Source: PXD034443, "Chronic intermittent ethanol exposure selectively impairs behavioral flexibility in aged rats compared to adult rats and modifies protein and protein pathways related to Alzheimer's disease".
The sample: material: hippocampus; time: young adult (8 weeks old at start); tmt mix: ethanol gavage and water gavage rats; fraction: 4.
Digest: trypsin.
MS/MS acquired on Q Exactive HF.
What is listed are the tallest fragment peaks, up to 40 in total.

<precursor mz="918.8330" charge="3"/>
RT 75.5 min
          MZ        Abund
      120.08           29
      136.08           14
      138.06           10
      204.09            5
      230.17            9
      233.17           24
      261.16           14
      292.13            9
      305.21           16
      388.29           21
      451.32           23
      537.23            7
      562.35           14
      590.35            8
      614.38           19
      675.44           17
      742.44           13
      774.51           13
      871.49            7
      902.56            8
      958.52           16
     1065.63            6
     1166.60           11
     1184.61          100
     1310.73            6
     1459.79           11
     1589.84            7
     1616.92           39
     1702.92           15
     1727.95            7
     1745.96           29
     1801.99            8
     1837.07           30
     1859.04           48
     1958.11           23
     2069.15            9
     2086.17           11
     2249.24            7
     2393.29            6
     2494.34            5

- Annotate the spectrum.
  Imm-F = 120.08, Imm-Y = 136.08, a2 = 233.17, b2 = 261.16, internal-YQ = 292.13, tag ion = 305.21, y1 = 451.32, internal-EK[TMTpro] = 562.35, y2 = 614.38, internal-LEK[TMTpro] = 675.44, y3 = 742.44, internal-VLEK[TMTpro] = 774.51, y4 = 871.49, y5 = 958.52, y7-H2O = 1166.60, y7 = 1184.61, y8 = 1616.92, y9-H2O = 1727.95, y9 = 1745.96, y10 = 1859.04, y11 = 1958.11, y12-NH3 = 2069.15, y12 = 2086.17, y13 = 2249.24, y15 = 2393.29, y16 = 2494.34

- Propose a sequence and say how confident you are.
  FLTGSYQVLEK[TMTpro]PESEQYK[TMTpro]
Reliability: 99%

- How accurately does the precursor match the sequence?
  Using the theoretical m/z of 918.8330, one obtains an error of 0.0 ppm.

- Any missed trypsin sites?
  The peptide contains none.

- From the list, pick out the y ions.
  y1, y2, y3, y4, y5, y7, y8, y9, y10, y11, y12, y13, y15 and y16.

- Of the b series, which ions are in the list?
  b2.